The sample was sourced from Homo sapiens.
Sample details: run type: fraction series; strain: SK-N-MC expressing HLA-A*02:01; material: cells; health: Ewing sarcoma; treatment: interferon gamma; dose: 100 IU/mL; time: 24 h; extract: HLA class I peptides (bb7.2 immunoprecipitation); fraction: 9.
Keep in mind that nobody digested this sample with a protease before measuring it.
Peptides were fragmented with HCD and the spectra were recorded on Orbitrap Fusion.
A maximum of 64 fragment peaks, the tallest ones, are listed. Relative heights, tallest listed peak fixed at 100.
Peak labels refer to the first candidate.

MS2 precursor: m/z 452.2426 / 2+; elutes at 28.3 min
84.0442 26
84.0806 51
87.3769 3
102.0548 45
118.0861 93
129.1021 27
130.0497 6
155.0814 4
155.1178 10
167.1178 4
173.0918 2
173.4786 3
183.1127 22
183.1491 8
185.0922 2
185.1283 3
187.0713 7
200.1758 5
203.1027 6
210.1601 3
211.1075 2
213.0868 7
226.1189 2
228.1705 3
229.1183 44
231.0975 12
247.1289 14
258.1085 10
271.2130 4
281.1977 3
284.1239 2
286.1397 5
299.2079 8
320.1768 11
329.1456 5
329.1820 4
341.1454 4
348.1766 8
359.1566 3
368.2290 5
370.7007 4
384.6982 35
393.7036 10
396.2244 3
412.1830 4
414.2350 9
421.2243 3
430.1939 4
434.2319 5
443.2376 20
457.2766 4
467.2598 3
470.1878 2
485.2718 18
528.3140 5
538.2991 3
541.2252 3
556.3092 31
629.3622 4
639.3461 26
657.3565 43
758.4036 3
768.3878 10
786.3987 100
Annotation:
118.0861: y1
247.1289: y2
348.1766: y3
228.1705: b2
299.2079: b3
414.2350: b4
485.2718: b5
556.3092: b6
657.3565: b7
329.1820: b7(2+)
786.3987: b8
393.7036: b8(2+)
229.1183: y2-18
210.1601: b2-18
281.1977: b3-18
396.2244: b4-18
467.2598: b5-18
538.2991: b6-18
639.3461: b7-18
320.1768: b7-18(2+)
768.3878: b8-18
384.6982: b8-18(2+)
200.1758: a2
271.2130: a3
457.2766: a5
528.3140: a6
629.3622: a7
758.4036: a8
443.2376: parent-18(2+)
155.0814: int AT-18
173.0918: int AT
187.0713: int AD
203.1027: int TE-28
213.0868: int TE-18
231.0975: int TE
258.1085: int ADA
286.1397: int VAD
329.1456: int ADAA
359.1566: int DAAT
84.0442: immonium E-18
84.0806: immonium K-17
102.0548: immonium E
Best match: KVADAATEV
Match probability: 0.99
Elemental formula: C38H66N10O15
Calculated monoisotopic mass: 902.4709 Da
Error: -0.3 ppm
Intensity explained: 85%
Source protein: Centrosomal protein of 170 kDa (CEP170, Q5SW79)
Precursor neutral mass: 902.471 Da
Residues whose order the peaks leave open: K1-V2